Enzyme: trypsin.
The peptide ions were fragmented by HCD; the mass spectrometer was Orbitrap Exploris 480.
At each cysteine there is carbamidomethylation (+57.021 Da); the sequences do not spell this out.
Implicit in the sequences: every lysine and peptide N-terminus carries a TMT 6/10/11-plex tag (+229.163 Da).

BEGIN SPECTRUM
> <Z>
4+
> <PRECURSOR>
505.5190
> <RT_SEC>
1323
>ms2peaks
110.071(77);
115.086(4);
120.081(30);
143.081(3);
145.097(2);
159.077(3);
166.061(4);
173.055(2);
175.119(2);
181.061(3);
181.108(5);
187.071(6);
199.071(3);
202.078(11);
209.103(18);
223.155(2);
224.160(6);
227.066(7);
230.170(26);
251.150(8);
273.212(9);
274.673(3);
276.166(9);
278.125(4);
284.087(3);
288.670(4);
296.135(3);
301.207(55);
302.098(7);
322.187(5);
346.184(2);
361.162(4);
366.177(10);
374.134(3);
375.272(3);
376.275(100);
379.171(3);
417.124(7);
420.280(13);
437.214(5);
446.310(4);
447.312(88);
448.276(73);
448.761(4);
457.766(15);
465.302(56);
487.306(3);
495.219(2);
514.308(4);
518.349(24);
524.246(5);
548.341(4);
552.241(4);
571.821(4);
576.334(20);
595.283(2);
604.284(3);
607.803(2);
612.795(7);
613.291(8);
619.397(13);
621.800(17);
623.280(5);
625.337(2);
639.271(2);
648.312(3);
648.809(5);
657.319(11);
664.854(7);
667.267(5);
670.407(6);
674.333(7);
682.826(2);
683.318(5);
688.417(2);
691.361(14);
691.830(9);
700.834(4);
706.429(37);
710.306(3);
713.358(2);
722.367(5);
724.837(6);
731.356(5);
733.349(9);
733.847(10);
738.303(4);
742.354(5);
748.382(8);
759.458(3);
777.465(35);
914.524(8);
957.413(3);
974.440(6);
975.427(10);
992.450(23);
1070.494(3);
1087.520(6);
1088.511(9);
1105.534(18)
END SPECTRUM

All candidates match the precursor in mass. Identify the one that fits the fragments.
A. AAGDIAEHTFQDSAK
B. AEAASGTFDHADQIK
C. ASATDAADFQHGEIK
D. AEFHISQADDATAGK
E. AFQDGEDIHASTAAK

The peptide is AFQDGEDIHASTAAK (E). b and y ions matched: 4 for A, 2 for B, 2 for C, 2 for D and 23 for E.

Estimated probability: 99%
Annotation: imm H (110.07), int(AA-CO) (115.09), imm F (120.08), int(AA) (143.08), int(AS) (159.08), int(DG) (173.06), int(HA-CO) (181.11), int(GE) (187.07), int(HA) (209.10), int(IH-CO) (223.16), y2^2 (224.16), cleaved tag (230.17), int(IH) (251.15), a1 (273.21), int(HAS-H2O) (278.13), int(DGE-H2O) (284.09), int(HAS) (296.14), b1 (301.21), int(DGE) (302.10), int(IHA) (322.19), int(DIH) (366.18), y1 (376.28), int(DGED) (417.12), a2 (420.28), int(DIHA) (437.21), y2 (447.31), b2 (448.28), y7-H2O^2 (448.76), y7^2 (457.77), int(EDIH) (495.22), y8^2 (514.31), y3 (518.35), a3 (548.34), y9^2 (571.82), b3 (576.33), b9-H2O^2 (612.80), b9-NH3^2 (613.29), y4 (619.40), b9^2 (621.80), b10-H2O^2 (648.31), b10-NH3^2 (648.81), b10^2 (657.32), y11^2 (664.85), b4-NH3 (674.33), y5-H2O (688.42), b4 (691.36), b11-H2O^2 (691.83), b11^2 (700.83), y5 (706.43), y12-H2O^2 (713.36), y12^2 (722.37), b5-NH3 (731.36), b12-H2O^2 (742.35), b5 (748.38), y6-H2O (759.46), y6 (777.47), y7 (914.52), b7-H2O (974.44), b7-NH3 (975.43), b7 (992.45), b8-H2O (1087.52), b8-NH3 (1088.51), b8 (1105.53)